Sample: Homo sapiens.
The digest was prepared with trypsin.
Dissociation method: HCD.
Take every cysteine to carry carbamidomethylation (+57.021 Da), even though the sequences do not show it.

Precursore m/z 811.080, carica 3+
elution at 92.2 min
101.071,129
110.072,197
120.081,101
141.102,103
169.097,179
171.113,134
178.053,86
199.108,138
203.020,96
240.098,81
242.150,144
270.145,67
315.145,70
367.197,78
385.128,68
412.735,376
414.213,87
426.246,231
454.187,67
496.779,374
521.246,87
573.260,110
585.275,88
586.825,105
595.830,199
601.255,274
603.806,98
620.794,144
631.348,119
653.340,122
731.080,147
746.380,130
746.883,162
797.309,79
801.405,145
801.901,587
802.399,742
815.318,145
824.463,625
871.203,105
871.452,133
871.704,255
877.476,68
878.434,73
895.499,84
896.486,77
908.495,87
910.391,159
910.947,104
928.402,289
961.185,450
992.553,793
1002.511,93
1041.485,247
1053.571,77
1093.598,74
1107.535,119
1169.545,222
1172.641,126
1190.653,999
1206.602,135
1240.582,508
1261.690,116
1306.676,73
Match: SCHPTMTILQAPTPAPSTIPGPR picked at isotope +1 [good]
Formula: C105H172N30O32S2
Monoisotopic mass: 2429.2195 Da
Cleavages seen: 11 of 22
Organism: Homo sapiens
Measured neutral mass: 2430.218 Da (M+1 peak)
Assigned peaks: Imm-Q = 101.071; Imm-H = 110.072; internal AP-CO = 141.102; internal AP = 169.097; internal PT-CO = 171.113; internal PT = 199.108; internal LQ = 242.150; internal APT = 270.145; internal APTP = 367.197; b3 = 385.128; y8 2+ = 412.735; y4 = 426.246; y10 2+ = 496.779; b9 2+ = 521.246; b10 2+ = 585.275; y12-H2O 2+ = 586.825; y12 2+ = 595.830; b11 2+ = 620.794; y13 2+ = 631.348; b7-H2O = 797.309; b7 = 815.318; y8 = 824.463; y9 = 895.499; b8-H2O = 910.391; b8 = 928.402; y10 = 992.553; b9 = 1041.485; y11 = 1093.598; b10 = 1169.545; y12-H2O = 1172.641; y12 = 1190.653; b11 = 1240.582; y13 = 1261.690